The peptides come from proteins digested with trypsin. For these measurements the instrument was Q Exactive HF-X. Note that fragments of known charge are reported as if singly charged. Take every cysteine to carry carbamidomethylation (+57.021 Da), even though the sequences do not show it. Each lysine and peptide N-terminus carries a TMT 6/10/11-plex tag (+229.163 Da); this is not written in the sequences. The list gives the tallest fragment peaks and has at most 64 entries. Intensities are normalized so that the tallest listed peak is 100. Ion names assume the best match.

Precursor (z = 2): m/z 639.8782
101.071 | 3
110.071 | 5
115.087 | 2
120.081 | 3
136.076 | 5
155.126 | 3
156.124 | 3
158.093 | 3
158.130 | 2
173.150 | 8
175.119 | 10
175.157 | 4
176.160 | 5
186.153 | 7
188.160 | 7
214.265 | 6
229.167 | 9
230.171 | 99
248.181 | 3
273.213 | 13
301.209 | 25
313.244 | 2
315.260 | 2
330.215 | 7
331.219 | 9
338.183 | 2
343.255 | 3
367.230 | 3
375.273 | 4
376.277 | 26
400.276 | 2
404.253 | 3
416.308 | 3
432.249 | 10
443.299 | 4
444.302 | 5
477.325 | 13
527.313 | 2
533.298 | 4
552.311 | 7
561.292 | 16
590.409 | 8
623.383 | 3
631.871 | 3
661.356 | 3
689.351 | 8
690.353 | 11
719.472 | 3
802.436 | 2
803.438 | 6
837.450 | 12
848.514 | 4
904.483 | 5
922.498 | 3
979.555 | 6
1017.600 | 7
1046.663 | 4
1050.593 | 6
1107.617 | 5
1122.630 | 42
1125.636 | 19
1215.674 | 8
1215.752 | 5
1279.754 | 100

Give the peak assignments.
y1 +K (376.277); y2 +T (477.325); y3 +L (590.409); b1 +A (301.209); b2 +M (432.249); b3 +E (561.292); b4 +Q (689.351); b5 +L (802.436); a1 (273.213); a2 (404.253); a3 (533.298); a4 (661.356); immonium Q (101.071); tag ion (230.171)

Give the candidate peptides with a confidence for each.
AMEQLTK
Conf.: 99%

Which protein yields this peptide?
1-phosphatidylinositol 4,5-bisphosphate phosphodiesterase beta-3 (PLCB3, Q01970), residues 625 to 631.

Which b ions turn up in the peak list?
b1, b2, b3, b4 and b5.

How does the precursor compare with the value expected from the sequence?
The error is 0.0 ppm relative to the theoretical m/z of 639.8782.